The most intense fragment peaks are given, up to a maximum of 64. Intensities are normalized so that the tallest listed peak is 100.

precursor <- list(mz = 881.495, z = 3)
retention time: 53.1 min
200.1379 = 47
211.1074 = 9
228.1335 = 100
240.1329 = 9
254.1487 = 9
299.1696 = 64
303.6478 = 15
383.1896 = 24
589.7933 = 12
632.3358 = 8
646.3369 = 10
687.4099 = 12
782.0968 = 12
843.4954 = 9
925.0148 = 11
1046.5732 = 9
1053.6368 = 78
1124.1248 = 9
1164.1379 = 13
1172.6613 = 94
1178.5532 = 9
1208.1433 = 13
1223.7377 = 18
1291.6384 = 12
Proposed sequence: NLAPGVEISSGSLGHGLPLGVGTALGLR - 90%
Chemical formula: C116H196N34O36; Matched intensity: 84%; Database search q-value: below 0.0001; Protein match: Transketolase (RAM_03325, A0A9R0NRC3); Residues: 98-125; Species: Amycolatopsis mediterranei; Observed mass: 2641.463 Da; Residues the ladder does not order: N1-L2, G5-I8, S9-H15, G16-L17, P18-L19, G20-V21, G22-R28
Assigned peaks: 200.1379 a2; 211.1074 b2-NH3; 228.1335 b2; 254.1487 PGV internal; 299.1696 b3; 383.1896 PGVE internal; 687.4099 y7; 782.0968 y25+++; 843.4954 y9; 925.0148 y20++; 1053.6368 y11; 1124.1248 y24++; 1164.1379 y25-NH3++; 1172.6613 y25++; 1223.7377 y13

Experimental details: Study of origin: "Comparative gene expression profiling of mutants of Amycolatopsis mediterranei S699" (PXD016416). Sampled organism(s): Amycolatopsis mediterranei S699. Sample details: material: cells. Enzyme: trypsin. Acquisition was done on Q Exactive.